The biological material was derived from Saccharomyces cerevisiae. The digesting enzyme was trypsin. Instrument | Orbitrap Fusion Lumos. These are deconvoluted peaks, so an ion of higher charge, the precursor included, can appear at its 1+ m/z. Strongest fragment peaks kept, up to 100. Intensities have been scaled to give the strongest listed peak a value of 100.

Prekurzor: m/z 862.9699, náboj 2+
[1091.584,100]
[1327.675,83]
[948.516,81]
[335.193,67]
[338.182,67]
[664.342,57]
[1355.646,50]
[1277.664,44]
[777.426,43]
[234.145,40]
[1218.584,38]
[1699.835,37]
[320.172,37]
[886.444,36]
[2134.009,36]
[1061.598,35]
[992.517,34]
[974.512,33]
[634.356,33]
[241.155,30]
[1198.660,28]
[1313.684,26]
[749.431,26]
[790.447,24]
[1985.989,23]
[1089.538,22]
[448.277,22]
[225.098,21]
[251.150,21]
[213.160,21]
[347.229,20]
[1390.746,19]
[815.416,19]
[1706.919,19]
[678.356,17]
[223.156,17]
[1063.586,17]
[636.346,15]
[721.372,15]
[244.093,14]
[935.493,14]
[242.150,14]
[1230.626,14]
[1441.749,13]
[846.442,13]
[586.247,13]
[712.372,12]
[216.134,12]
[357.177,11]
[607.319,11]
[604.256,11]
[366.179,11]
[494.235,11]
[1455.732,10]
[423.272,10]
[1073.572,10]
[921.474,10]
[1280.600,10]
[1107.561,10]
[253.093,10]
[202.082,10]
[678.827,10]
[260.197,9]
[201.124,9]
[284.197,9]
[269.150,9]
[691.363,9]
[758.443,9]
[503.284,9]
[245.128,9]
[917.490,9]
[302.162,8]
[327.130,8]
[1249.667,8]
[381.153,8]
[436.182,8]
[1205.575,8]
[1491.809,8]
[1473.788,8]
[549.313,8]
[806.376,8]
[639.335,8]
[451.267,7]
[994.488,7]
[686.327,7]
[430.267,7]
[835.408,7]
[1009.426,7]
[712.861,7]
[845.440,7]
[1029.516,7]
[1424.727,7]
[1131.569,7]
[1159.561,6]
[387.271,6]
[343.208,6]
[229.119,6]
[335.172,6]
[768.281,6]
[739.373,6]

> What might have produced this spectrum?
GLIQDHISAGVWLTSK [confident]

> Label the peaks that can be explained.
* 1091.584 = b11
* 948.516 = y9
* 335.193 = y3
* 338.182 = internal HIS
* 664.342 = b6
* 1277.664 = b12
* 777.426 = b7
* 234.145 = y2
* 320.172 = internal HIS-H2O
* 1061.598 = y10
* 992.517 = b10
* 974.512 = b10-H2O
* 634.356 = y5
* 1198.660 = y11
* 1313.684 = y12
* 749.431 = a7
* 790.447 = y7
* 448.277 = y4
* 225.098 = internal DH-CO
* 251.150 = internal HI
* 1390.746 = b13
* 223.156 = internal HI-CO
* 1063.586 = a11
* 636.346 = a6
* 721.372 = y13++
* 244.093 = internal QD
* 935.493 = b9
* 242.150 = internal IQ
* 1441.749 = y13
* 846.442 = b8-H2O
* 712.372 = y13-H2O++
* 216.134 = y2-H2O
* 357.177 = internal IQD
* 366.179 = internal DHI
* 494.235 = internal IQDH
* 1073.572 = b11-H2O
* 253.093 = internal DH
* 201.124 = internal IS
* 284.197 = b3
* 917.490 = b9-H2O
* 1249.667 = a12
* 381.153 = internal QDH
* 1473.788 = b14-H2O
* 639.335 = b12++
* 430.267 = y4-H2O
* 712.861 = y13-NH3++
* 1424.727 = y13-NH3

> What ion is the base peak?
m/z 1091.584, ion b11, the first 11 residues (GLIQDHISAGV), charge 1+.

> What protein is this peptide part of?
DNA-directed RNA polymerase I subunit RPA190 (RPA190, P10964), residues 668 to 683.

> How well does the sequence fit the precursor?
theoretical_mz=862.9701; error=-0.3 ppm.